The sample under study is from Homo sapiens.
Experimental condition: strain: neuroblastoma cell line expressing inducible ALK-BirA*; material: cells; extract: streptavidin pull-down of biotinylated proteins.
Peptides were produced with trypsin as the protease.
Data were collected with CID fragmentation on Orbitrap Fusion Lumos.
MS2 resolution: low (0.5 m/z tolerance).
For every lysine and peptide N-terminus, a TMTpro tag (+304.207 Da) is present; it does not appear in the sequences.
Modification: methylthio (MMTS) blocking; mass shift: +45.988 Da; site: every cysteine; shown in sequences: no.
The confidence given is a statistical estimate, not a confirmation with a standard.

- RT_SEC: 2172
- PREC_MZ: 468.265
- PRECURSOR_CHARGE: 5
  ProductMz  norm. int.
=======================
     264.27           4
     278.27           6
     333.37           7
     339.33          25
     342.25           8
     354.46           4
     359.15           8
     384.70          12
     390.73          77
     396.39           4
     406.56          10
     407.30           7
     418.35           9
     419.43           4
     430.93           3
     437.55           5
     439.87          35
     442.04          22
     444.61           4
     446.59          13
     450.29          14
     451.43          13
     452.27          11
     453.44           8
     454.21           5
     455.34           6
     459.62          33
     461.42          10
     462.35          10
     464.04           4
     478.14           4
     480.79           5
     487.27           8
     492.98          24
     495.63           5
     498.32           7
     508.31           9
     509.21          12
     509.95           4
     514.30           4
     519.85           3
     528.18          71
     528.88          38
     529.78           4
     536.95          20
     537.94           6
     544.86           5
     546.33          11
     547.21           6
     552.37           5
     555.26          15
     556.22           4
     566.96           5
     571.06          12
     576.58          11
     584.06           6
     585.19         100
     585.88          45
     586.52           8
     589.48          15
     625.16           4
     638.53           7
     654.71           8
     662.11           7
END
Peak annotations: 359.15 (y3+ +PSR) | 439.87 (y5++ +SK) | 508.31 (y6++ +H) | 536.95 (y7++ +G) | 390.73 (y8+++ +P) | 418.35 (b1+ +I) | 555.26 (b2+ +H) | 492.98 (b6++) | 528.18 (b7++ +A) | 342.25 (b3++ or y3-NH3+) | 585.19 (b8++ or y8++) | 556.22 (b2+ isotope)
Top hit: IHQEGDALPGHSKPSR - 0.99
Elemental formula: C89[13C]14H167N27[15N]4O30
Intensity explained: 43%
Bond coverage: 9 of 15
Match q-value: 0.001
Protein: Lysine-rich nucleolar protein 1 (KNOP1, Q1ED39)
Protein positions: 218-233
Taxon: Homo sapiens